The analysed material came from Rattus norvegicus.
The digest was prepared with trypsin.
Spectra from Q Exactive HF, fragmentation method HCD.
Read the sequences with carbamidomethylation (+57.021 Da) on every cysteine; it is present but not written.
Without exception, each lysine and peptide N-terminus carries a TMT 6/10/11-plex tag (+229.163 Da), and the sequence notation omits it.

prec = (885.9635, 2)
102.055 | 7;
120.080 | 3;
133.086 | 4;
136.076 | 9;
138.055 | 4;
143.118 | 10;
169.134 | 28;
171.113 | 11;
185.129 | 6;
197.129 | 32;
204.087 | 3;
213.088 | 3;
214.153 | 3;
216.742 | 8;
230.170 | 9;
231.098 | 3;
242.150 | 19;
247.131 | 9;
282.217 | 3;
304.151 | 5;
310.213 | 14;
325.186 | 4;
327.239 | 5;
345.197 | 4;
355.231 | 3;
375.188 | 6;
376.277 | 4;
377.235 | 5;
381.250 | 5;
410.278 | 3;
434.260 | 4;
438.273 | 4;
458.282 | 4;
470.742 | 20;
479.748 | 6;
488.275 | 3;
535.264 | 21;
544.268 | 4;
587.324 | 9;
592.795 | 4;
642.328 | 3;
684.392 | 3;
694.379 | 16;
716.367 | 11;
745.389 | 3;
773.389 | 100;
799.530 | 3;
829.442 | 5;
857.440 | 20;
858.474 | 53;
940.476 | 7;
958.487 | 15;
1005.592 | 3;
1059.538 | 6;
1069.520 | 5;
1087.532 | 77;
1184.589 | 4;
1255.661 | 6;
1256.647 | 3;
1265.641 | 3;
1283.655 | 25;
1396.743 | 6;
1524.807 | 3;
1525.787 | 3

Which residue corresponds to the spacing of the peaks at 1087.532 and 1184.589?
Spacing 97.057 -> proline (P), residue mass 97.053.

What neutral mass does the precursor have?
Mass (neutral) 1769.912 Da, computed as (m/z − 1.00728) × 2.

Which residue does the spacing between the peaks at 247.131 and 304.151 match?
The two peaks differ by 57.020; this matches glycine (G), residue mass 57.021.

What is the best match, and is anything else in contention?
1. FGPYYTEPVIAGLD - high

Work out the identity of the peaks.
E immonium 102.055, F immonium 120.080, Y immonium 136.076, intact tag 230.170, int. IAG 242.150, y2 247.131, y3 304.151, int. PVI 310.213, y4 375.188, b1 377.235, int. PVIA 381.250, b2 434.260, int. PVIAG 438.273, y5 488.275, y7 684.392, b4 694.379, a5 829.442, b5 857.440, b6-18 940.476, b6 958.487, y10-18 1059.538, b7-18 1069.520, b7 1087.532, b8 1184.589, a9 1255.661, b9-18 1265.641, b9 1283.655, b10 1396.743, b12 1524.807

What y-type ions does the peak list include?
y2, y3, y4, y5 and y7.